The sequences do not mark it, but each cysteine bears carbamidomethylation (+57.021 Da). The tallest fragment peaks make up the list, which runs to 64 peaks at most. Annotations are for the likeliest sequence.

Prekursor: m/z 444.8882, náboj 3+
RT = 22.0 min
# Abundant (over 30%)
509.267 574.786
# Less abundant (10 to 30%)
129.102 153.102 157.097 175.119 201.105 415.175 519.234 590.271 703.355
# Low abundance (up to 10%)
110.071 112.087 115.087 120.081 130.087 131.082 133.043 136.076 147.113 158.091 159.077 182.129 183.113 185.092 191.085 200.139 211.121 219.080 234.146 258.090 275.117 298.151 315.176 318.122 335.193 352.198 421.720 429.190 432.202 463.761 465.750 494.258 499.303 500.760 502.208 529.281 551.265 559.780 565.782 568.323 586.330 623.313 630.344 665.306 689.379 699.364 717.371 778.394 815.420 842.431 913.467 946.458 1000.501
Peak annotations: 175.119 = y1 +R, 432.202 = y3 +PC, 519.234 = y4 +S, 590.271 = y5 +A, 703.355 = y6 +L, 465.750 = y8^2 +AR, 509.267 = y9^2 +S, 574.786 = y10^2 +M, 623.313 = y11^2 +P, 185.092 = b2 +SP, 158.091 = y1-NH3, 318.122 = y2-NH3, 415.175 = y3-NH3, 502.208 = y4-NH3, 842.431 = y7-NH3, 421.720 = y7-NH3^2, 913.467 = y8-NH3, 1000.501 = y9-NH3, 565.782 = y10-H2O^2, 157.097 = a2, 131.082 = internal SA-CO, 159.077 = internal SA, 191.085 = internal MS-CO, 219.080 = internal MS, 258.090 = internal PC, 315.176 = internal SAR, 112.087 = immonium R-NH3, 133.043 = immonium C(cam)
Candidate: SPMSARLASPCR
Reliability: almost certain, 99%
PTMs: only the fixed ones
Formula: C53H93N19O17S2

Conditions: Ion dissociation was performed by HCD. Origin: chemical peptide synthesis.